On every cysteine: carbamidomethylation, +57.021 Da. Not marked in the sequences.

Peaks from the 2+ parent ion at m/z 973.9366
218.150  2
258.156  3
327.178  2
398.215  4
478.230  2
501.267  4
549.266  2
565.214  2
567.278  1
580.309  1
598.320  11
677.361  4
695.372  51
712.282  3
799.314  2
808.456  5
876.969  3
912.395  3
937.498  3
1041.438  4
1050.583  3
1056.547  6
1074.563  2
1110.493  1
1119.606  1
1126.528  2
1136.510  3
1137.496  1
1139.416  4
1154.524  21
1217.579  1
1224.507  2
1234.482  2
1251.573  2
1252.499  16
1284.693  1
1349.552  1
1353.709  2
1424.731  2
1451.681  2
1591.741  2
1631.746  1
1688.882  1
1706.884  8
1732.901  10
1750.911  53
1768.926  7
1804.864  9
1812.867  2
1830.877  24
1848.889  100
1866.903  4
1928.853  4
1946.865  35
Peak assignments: 218.15 (y2) | 501.27 (y5) | 598.32 (y6) | 695.37 (y7) | 808.46 (y8) | 937.50 (y9) | 1050.58 (y10) | 1284.69 (y12) | 1451.68 (y13) | 258.16 (b2) | 1139.42 (b9) | 1252.50 (b10) | 1349.55 (b11) | 580.31 (y6-H2O) | 677.36 (y7-H2O) | 1119.61 (y11-H2O) | 1353.71 (y13-H3PO4) | 1424.73 (y14-H3PO4) | 1591.74 (y15-H3PO4) | 327.18 (b3-H3PO4) | 398.22 (b4-H3PO4) | 565.21 (b5-H3PO4) | 712.28 (b6-H3PO4) | 799.31 (b7-H3PO4) | 912.40 (b8-H3PO4) | 1041.44 (b9-H3PO4) | 1154.52 (b10-H3PO4) | 1234.48 (b10-H2O) | 1251.57 (b11-H3PO4) | 1631.75 (b15-H3PO4) | 1224.51 (a10) | 1946.87 (prec) | 478.23 (int. PPPGE) | 549.27 (int. PPPGEA)
Best match: RTS[Phospho]AS[Phospho]FSIELPPPGEAK [medium] / RTS[Phospho]ASFS[Phospho]IELPPPGEAK [very low]
Protein match: G-protein coupled receptors family 1 profile domain-containing protein (A0A913X7H3)
Position in protein: 318-334

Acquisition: The biological source of the sample is Exaiptasia diaphana. Phosphoproteomics of the sea anemone Aiptasia comparing aposymbiotic (symbiont-free) and symbiotic anemones. Recorded for this sample: material: whole anemones; extract: TiO2 phosphopeptide enrichment after high pH fractionation. Digestion enzyme: trypsin. Charge deconvolution was applied to those fragments whose charge was readable.